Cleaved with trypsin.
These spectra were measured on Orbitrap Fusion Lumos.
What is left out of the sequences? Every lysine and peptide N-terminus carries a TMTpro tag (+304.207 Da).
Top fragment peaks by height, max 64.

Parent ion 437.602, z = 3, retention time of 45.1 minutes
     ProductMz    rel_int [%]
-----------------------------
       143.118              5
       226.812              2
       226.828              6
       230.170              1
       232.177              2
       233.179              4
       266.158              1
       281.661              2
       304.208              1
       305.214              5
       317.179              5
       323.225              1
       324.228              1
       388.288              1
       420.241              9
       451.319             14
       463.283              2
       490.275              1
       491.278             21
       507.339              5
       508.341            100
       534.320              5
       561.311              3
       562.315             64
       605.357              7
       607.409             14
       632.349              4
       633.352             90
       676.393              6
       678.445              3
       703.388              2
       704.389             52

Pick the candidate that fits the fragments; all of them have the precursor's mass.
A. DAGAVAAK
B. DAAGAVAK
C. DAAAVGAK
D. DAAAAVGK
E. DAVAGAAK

D. Matches among the b and y ions: 3 for A, 4 for B, 6 for C, 10 for D and 3 for E.

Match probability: 99%
Marked peaks:
304.208 → y3^2+
305.214 → tag ion
420.241 → b1
451.319 → y1
463.283 → a2
491.278 → b2
508.341 → y2
534.320 → a3
562.315 → b3
605.357 → a4
607.409 → y3
633.352 → b4
676.393 → a5
678.445 → y4
704.389 → b5